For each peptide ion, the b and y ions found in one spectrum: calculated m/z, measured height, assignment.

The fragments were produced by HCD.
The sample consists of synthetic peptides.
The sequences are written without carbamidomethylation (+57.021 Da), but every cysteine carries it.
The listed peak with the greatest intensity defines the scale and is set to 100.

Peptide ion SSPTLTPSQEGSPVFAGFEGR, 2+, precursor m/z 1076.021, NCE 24
175.119;3 (y1)
232.140;7 (y2)
361.183;6 (y3)
373.172;10 (b4)
486.256;15 (b5)
508.251;4 (y4)
565.273;16 (y5)
587.304;41 (b6)
636.310;12 (y6)
684.356;2 (b7)
734.347;1 (y14^2+)
771.388;1 (b8)
782.873;33 (y15^2+)
783.378;55 (y7)
833.397;17 (y16^2+)
882.447;3 (y8)
889.939;2 (y17^2+)
899.447;3 (b9)
979.500;24 (y9)
988.989;47 (y19^2+)
1028.490;5 (b10)
1032.505;2 (y20^2+)
1066.532;5 (y10)
1085.511;1 (b11)
1123.553;16 (y11)
1172.543;5 (b12)
1252.596;10 (y12)
1368.664;3 (b14)
1380.654;4 (y13)
1467.686;4 (y14)
1515.733;2 (b15)
1564.739;100 (y15)
1586.770;2 (b16)
1665.787;20 (y16)
1778.871;2 (y17)

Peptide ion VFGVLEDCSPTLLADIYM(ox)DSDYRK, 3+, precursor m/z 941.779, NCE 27
147.113;1 (y1)
247.144;42 (b2)
303.214;2 (y2)
304.166;99 (b3)
403.234;33 (b4)
466.277;15 (y3)
516.318;12 (b5)
547.235;4 (y8^2+)
581.304;2 (y4)
603.777;4 (y9^2+)
645.361;6 (b6)
661.290;4 (y10^2+)
668.336;12 (y5)
696.809;4 (y11^2+)
753.351;6 (y12^2+)
760.388;4 (b7)
783.363;7 (y6)
809.893;3 (y13^2+)
860.417;5 (y14^2+)
908.943;33 (y15^2+)
930.399;8 (y7)
952.459;25 (y16^2+)
1007.450;2 (b9)
1032.474;42 (y17^2+)
1089.988;62 (y18^2+)
1093.462;14 (y8)
1154.509;82 (y19^2+)
1205.551;2 (b11)
1206.546;13 (y9)
1211.051;100 (y20^2+)
1260.585;6 (y21^2+)
1289.096;35 (y22^2+)
1318.635;2 (b12)
1321.573;8 (y10)
1362.630;2 (y23^2+)
1392.610;14 (y11)
1505.694;9 (y12)
1618.778;2 (y13)
1816.879;5 (y15)

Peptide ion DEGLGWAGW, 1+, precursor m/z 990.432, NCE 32
205.097;27 (y1)
245.077;25 (b2)
262.119;45 (y2)
302.098;100 (b3)
333.156;29 (y3)
415.182;14 (b4)
472.204;36 (b5)
519.235;19 (y4)
576.257;10 (y5)
658.283;32 (b6)
729.320;69 (b7)
786.342;21 (b8)

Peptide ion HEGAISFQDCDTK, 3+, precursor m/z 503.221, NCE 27
147.113;7 (y1)
248.160;30 (y2)
254.629;1 (b5^2+)
262.113;2 (y4^2+)
267.109;14 (b2)
298.145;13 (b6^2+)
319.626;2 (y5^2+)
324.130;4 (b3)
363.187;11 (y3)
371.680;2 (b7^2+)
383.655;10 (y6^2+)
395.167;62 (b4)
457.190;18 (y7^2+)
500.706;3 (y8^2+)
508.251;68 (b5)
523.218;26 (y4)
595.283;84 (b6)
638.245;100 (y5)
681.275;1 (b12^2+)
742.352;18 (b7)
766.304;80 (y6)
870.410;3 (b8)
913.372;22 (y7)
1000.404;11 (y8)

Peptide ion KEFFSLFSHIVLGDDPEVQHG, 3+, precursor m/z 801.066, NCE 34
213.098;82 (y2)
258.145;17 (b2)
341.157;25 (y3)
405.213;16 (b3)
440.225;16 (y4)
562.282;70 (b9^2+)
618.824;25 (b10^2+)
666.321;100 (y6)
668.358;15 (b11^2+)
752.398;14 (b6)
781.348;9 (y7)
868.438;15 (b15^2+)
899.466;13 (b7)
953.396;26 (y9)
986.498;39 (b8)
1066.480;25 (y10)
1123.557;21 (b9)
1165.548;20 (y11)
1236.641;63 (b10)
1278.632;7 (y12)

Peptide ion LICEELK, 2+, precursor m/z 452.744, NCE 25
147.113;4 (y1)
227.175;26 (b2)
260.197;9 (y2)
339.660;6 (y5^2+)
387.206;3 (b3)
389.239;3 (y3)
396.202;9 (y6^2+)
516.249;1 (b4)
518.282;6 (y4)
645.291;2 (b5)
678.313;100 (y5)
758.375;1 (b6)
791.397;17 (y6)